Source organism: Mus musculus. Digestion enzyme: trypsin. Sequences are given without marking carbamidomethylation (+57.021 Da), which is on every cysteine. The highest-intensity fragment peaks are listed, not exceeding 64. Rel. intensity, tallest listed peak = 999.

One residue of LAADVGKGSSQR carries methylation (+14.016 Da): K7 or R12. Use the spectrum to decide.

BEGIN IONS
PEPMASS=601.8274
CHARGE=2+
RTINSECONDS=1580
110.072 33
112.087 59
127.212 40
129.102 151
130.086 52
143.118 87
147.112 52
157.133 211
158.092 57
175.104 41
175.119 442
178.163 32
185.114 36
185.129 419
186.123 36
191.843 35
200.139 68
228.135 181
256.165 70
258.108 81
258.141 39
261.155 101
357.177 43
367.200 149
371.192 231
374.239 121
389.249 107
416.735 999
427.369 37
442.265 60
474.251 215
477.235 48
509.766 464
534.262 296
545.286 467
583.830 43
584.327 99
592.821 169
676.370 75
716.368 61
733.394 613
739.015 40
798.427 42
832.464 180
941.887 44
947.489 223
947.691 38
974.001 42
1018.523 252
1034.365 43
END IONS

It is on K7, making the peptide LAADVGK(+14.02)GSSQR. Putting the modification on K7 matches y1 at 175.119, y4 at 477.235 and y5 at 534.262; putting it on R12 does not.

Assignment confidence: 0.90
Fragment ions:
416.735,y8^2
733.394,y7
545.286,y11^2
509.766,y10^2
175.119,y1
185.129,b2
534.262,y5
1018.523,y10
371.192,b4
947.489,y9
474.251,y9^2
157.133,a2
832.464,y8
592.821,prec-H2O^2
367.200,y7^2
258.108,internal AAD
676.370,y6
256.165,b3
200.139,internal GK(+14.02)
716.368,y7-NH3
112.087,immonium R-NH3
158.092,y1-NH3
477.235,y4
357.177,internal AADV